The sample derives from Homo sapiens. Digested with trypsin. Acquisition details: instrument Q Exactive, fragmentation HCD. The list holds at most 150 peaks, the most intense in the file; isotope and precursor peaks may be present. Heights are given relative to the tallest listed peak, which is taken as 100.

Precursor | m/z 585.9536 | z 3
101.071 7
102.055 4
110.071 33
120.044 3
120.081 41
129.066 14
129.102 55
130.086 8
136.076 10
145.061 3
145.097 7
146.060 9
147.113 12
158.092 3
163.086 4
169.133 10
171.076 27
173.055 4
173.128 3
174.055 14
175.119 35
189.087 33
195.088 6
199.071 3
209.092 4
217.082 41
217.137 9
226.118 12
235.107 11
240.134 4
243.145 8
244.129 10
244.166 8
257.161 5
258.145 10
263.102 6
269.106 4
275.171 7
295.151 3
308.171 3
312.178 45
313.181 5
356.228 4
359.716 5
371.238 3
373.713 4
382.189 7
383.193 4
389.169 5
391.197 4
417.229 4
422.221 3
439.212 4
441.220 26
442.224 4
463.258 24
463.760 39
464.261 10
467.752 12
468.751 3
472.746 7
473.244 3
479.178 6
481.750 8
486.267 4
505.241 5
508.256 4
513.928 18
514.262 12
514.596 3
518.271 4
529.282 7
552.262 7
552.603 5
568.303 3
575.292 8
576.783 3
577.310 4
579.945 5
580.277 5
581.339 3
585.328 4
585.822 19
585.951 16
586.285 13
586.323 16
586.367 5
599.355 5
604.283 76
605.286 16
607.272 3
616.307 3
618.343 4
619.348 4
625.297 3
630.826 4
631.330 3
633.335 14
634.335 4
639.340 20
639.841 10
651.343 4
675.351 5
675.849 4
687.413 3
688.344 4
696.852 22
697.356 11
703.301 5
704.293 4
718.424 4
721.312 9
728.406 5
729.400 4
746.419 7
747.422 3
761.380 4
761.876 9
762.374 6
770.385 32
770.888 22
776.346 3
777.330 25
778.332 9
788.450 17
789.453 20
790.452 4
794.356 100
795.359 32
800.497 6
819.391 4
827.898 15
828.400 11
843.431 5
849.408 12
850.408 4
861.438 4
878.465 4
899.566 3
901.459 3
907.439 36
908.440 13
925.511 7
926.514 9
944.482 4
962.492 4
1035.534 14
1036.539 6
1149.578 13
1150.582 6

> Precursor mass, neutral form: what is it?
1754.839 Da, i.e. (m/z − 1.00728) × 3.

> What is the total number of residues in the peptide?
It has 13 residues.

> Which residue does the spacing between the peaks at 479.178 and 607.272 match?
The separation is 128.094, consistent with lysine (K) at residue mass 128.095.

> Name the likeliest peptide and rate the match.
TDFDKNKIW[Trp->Kynurenin]YEHR
Estimated probability: 90%
Alternative assignments: none close

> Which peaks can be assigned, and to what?
175.12: y1
312.18: y2
441.22: y3
604.28: y4
794.36: y5
907.44: y6
1035.53: y7
518.27: y7(2+)
1149.58: y8
575.29: y8(2+)
639.34: y9(2+)
696.85: y10(2+)
770.39: y11(2+)
513.93: y11(3+)
827.90: y12(2+)
217.08: b2
479.18: b4
607.27: b5
721.31: b6
849.41: b7
962.49: b8
481.75: b8(2+)
576.78: b9(2+)
158.09: y1-NH3
295.15: y2-NH3
776.35: y5-H2O
777.33: y5-NH3
389.17: y5-NH3(2+)
630.83: y9-NH3(2+)
688.34: y10-NH3(2+)
761.38: y11-H2O(2+)
761.88: y11-NH3(2+)
819.39: y12-NH3(2+)
199.07: b2-H2O
703.30: b6-H2O
704.29: b6-NH3
944.48: b8-H2O
472.75: b8-H2O(2+)
189.09: a2
579.95: prec-H2O(3+)
585.95: prec(3+)
235.11: internal DF-CO
243.15: internal KN
244.13: internal DK
263.10: internal DF
356.23: internal NKI
371.24: internal KNK
391.20: internal FDK
486.27: internal DKNK
505.24: internal FDKN
102.06: E immonium
110.07: H immonium
120.08: F immonium
136.08: Y immonium
313.18: y2 13C
442.22: y3 13C
473.24: b8-H2O(2+) 13C
514.26: y11(3+) 13C
514.60: y11(3+) 13C2
580.28: prec-H2O(3+) 13C
586.29: prec(3+) 13C
605.29: y4 13C
631.33: y9-NH3(2+) 13C
639.84: y9(2+) 13C
697.36: y10(2+) 13C
762.37: y11-NH3(2+) 13C
770.89: y11(2+) 13C
778.33: y5-NH3 13C
795.36: y5 13C
828.40: y12(2+) 13C
850.41: b7 13C
908.44: y6 13C
1036.54: y7 13C
1150.58: y8 13C